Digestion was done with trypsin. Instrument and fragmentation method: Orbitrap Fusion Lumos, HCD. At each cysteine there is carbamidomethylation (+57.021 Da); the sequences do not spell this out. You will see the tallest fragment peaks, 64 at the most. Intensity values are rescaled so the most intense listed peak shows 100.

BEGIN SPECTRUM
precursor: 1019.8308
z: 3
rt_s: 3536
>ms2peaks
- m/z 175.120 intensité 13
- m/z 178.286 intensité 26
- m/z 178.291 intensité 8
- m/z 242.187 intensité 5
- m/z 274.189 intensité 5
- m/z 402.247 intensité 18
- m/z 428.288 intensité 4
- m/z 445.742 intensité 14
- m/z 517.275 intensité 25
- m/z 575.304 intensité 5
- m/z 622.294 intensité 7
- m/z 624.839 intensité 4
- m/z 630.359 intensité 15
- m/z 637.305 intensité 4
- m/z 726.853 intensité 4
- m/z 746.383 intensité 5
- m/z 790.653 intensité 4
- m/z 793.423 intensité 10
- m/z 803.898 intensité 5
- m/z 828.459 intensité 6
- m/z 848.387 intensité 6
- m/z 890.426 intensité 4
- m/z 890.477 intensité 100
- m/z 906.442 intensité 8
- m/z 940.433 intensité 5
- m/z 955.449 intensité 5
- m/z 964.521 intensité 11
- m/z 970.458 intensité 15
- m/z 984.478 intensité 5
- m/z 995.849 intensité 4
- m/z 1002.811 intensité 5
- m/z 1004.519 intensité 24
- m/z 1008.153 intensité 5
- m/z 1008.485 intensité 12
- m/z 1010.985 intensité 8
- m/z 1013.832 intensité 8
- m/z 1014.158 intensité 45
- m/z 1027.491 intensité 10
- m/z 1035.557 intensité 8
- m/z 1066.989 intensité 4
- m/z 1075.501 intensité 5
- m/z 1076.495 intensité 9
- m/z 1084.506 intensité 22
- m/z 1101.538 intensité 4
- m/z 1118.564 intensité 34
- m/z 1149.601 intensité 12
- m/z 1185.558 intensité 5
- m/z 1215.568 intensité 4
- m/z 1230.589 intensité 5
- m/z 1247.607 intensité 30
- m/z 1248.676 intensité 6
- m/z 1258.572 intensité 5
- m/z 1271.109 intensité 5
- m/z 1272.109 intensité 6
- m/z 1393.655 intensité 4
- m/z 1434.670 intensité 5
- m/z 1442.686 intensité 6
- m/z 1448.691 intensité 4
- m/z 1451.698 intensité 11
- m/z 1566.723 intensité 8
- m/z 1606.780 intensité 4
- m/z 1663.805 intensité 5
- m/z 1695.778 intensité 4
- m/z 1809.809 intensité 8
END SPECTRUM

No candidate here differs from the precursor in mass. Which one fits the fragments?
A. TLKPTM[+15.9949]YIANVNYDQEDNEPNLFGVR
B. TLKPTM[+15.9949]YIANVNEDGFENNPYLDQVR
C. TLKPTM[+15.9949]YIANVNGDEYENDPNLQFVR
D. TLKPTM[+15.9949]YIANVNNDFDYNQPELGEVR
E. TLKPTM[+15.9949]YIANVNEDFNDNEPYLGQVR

(B)
Matched b and y ions stand at 12 for A, 31 for B, 13 for C, 12 for D and 18 for E.

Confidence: confident
Interpreted peaks: 890.477 (y7), 1014.158 (precursor-NH3^3), 1118.564 (y9), 1247.607 (y10), 517.275 (y4), 1004.519 (y8), 1084.506 (b19^2), 402.247 (y3), 630.359 (y5), 970.458 (b17^2), 445.742 (y7^2), 175.120 (y1), 1149.601 (b10), 964.521 (b8), 1451.698 (y12), 793.423 (y6), 1027.491 (b18^2), 1566.723 (y13), 1035.557 (b9), 1013.832 (precursor-H2O^3), 1809.809 (y15), 622.294 (internal PTM[+15.9949]YI), 1248.676 (b11), 848.387 (y14^2), 242.187 (internal LK), 1075.501 (b19-H2O^2), 1271.109 (b22^2), 1663.805 (b15), 746.383 (b13^2), 1434.670 (y12-NH3), 274.189 (y2), 575.304 (b10^2), 1230.589 (y10-NH3), 803.898 (b14^2), 1185.558 (y20^2), 1606.780 (b14), 1101.538 (y9-NH3), 624.839 (b11^2), 1695.778 (y14)